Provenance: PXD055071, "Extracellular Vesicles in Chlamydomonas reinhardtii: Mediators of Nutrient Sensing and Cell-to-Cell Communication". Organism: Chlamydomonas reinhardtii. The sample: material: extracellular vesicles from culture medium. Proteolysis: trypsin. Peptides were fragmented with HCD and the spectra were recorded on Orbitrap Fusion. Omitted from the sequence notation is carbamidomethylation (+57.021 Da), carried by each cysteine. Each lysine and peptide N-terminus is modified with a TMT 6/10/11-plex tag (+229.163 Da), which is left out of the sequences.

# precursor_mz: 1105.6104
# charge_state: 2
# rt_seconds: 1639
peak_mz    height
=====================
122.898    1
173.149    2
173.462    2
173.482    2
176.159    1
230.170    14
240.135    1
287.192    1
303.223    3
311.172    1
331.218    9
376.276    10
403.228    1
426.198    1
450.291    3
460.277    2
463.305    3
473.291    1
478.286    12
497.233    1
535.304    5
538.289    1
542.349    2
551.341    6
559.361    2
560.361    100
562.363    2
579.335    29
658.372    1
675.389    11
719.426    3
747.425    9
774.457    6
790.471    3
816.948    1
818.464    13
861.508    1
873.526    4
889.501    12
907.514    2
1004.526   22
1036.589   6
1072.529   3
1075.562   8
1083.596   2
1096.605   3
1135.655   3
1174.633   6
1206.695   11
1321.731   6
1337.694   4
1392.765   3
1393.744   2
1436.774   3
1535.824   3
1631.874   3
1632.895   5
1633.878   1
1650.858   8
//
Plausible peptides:
1) TFTPAAAN[+0.9840]AVYVVDPSK (confidence 99%)
Elemental formula: C96[13C]8H162N20[15N]2O30 | Calculated monoisotopic mass: 2209.2036 Da | Precursor mass error: +1.2 ppm | Explained intensity: 91% | Cleavages seen: 15 of 16 | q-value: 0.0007 | Residues the ladder does not order: P4-A5
Peak identities:
tag ion: 230.170
internal PAA: 240.135
a1+: 303.223
internal PAAA: 311.172
b1+: 331.218
y1+: 376.276
internal PAAAN[+0.9840]: 426.198
a2+: 450.291
b2-H2O+: 460.277
y2+: 463.305
b2+: 478.286
internal PAAAN[+0.9840]A: 497.233
y3-H2O+: 542.349
a3+: 551.341
y3+: 560.361
b3+: 579.335
b4-H2O+: 658.372
y4+: 675.389
a5+: 719.426
b5+: 747.425
y5+: 774.457
a6+: 790.471
b6+: 818.464
a7+: 861.508
y6+: 873.526
b7+: 889.501
b8+: 1004.526
y7+: 1036.589
b9+: 1075.562
prec-H2O++: 1096.605
y8+: 1135.655
b10+: 1174.633
y9+: 1206.695
y10+: 1321.731
b11+: 1337.694
y11+: 1392.765
b12+: 1436.774
b13+: 1535.824
y14+: 1631.874
b14+: 1650.858